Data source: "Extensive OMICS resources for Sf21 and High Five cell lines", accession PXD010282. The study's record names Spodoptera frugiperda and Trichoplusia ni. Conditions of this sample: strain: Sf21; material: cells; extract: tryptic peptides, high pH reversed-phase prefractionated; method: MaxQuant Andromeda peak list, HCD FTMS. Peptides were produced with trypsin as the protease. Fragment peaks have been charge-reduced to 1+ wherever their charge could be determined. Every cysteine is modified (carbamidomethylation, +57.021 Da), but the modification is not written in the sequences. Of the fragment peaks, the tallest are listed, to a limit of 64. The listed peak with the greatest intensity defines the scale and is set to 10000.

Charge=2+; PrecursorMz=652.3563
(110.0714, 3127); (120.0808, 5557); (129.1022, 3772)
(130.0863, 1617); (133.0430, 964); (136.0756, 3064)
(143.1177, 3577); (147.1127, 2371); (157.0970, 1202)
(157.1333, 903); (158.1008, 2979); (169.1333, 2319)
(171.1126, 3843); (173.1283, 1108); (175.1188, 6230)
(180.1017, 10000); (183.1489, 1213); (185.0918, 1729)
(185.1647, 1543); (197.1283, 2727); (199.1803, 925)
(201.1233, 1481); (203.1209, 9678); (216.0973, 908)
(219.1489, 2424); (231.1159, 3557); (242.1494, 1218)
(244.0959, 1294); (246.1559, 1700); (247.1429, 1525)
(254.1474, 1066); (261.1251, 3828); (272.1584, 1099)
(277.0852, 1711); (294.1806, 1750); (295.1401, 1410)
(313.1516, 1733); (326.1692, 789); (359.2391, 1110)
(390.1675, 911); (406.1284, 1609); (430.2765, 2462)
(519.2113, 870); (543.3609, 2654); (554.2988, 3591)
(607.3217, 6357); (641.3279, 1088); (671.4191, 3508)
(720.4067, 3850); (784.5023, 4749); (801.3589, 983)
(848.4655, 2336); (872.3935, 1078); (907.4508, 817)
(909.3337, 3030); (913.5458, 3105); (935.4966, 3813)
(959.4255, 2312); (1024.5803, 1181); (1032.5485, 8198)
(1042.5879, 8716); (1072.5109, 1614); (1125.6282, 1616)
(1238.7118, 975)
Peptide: GLTPSQIGVM[Dioxidation]LR (confidence 0.85); else none of these (confidence 0.15)
Modifications: dioxidation on M10
Chemical formula: C55H98N16O18S
Calculated monoisotopic mass: 1302.6966 Da
Explained intensity: 26%
Cleavages seen: 7 of 11
Taxon: Spodoptera frugiperda
Neutral mass: 1302.698 Da
Order taken from the database: G1-L2, G8-L11
What each peak is:
143.1177	a(2)
171.1126	b(2)
175.1188	y(1)
254.1474	b(3)-H2O
272.1584	b(3)
295.1401	internal PSQ-H2O
313.1516	internal PSQ
607.3217	y(5)
720.4067	y(6)
848.4655	y(7)
935.4966	y(8)
1032.5485	y(9)